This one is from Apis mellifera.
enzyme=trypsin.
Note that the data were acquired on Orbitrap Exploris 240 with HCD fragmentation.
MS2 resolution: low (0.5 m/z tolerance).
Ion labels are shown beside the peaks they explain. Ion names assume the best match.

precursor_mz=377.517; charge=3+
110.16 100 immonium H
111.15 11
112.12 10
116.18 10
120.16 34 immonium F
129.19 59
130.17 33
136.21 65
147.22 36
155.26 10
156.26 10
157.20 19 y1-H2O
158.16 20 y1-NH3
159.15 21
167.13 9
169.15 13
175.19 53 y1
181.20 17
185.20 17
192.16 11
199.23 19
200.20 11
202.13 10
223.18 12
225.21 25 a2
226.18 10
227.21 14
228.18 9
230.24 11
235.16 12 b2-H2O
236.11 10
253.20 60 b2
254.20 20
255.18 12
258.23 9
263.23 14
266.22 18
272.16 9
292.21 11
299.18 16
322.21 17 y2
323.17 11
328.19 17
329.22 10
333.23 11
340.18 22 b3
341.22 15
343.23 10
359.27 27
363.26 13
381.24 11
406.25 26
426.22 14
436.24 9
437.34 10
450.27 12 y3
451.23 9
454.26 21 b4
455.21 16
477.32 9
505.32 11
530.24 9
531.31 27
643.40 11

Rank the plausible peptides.
HDSNLNQFR [95%]

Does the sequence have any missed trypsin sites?
No, none.

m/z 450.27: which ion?
mz=450.27; ion=y3; description=the last 3 residues (QFR), charge 1+

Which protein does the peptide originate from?
Bee antiviral protein-1 (bap-1, A0A222LPT2), residues 513 to 521; it is shared, with other genes numbering 1.